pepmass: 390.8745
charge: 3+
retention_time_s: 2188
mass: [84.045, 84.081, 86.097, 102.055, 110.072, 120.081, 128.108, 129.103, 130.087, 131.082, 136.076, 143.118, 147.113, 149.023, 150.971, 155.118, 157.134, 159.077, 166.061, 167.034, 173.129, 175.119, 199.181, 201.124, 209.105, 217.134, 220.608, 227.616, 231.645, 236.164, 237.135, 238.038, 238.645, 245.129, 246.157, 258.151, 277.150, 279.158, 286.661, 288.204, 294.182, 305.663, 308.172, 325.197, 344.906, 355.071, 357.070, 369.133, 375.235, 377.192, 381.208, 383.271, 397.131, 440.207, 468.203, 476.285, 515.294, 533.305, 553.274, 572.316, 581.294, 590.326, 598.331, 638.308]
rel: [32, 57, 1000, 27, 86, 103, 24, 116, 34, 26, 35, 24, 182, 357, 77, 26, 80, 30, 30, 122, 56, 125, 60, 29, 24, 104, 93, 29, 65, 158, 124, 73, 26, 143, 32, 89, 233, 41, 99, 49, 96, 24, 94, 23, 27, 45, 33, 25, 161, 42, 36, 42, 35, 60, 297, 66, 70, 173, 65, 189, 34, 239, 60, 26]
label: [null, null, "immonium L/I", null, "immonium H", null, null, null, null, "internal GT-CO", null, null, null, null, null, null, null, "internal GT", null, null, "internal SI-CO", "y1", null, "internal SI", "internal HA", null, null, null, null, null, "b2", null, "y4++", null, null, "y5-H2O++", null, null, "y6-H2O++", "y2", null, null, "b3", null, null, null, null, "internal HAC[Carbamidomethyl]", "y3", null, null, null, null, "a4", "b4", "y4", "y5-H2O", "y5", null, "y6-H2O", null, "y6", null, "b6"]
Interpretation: VHAC[Carbamidomethyl]IGGTSIR
Reliability: 99%
Theoretical neutral mass: 1169.5975 Da | Intensity explained: 52% | Bond coverage: 9 of 10 | Species: Pristionchus pacificus | Observed mass: 1169.602 Da

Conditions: Species in the dataset: Caenorhabditis briggsae and Pristionchus pacificus. Sample conditions: material: whole animals (gravid adults); genotype: wild type; treatment: IgG control (rabbit IgG); time: adult; extract: immunoprecipitation. Digestion enzyme: trypsin. Mass spectrometer Q Exactive Plus, fragmentation HCD.